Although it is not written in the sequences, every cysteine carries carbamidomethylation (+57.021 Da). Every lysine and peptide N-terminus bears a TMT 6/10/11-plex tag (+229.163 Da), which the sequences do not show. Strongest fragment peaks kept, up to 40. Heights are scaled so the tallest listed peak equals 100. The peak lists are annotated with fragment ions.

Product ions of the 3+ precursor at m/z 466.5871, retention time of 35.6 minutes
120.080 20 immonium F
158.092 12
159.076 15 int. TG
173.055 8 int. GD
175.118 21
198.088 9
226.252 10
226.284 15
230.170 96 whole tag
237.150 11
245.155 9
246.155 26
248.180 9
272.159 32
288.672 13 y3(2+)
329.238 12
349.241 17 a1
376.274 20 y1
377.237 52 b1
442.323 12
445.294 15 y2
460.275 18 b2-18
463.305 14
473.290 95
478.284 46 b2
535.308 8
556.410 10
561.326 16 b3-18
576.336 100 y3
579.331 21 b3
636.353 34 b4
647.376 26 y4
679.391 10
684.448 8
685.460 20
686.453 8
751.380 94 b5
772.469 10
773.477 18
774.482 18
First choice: FTTGDAMS(-18.01)K
Match probability: 85%
Chemical formula: C56[13C]8H102N12[15N]2O18S | Theoretical neutral mass: 1396.7426 Da | Mass error: -2.3 ppm | Explained intensity: 61% | Cleavages seen: 8 of 8 | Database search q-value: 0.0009 | Source protein: Coactosin-like protein (COTL1, Q14019) | Taxon: Homo sapiens | Measured neutral mass: 1396.739 Da | Order not fixed by the main ion series: none

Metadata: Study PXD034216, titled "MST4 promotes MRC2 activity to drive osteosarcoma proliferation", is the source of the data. Sample species: Homo sapiens. The sample: strain: SaOS-2; material: osteosarcoma cells; tmt mix: MST4 overexpression and empty vector control, three replicates each. The proteins underwent trypsin digestion. Spectra from Orbitrap Fusion, fragmentation method HCD.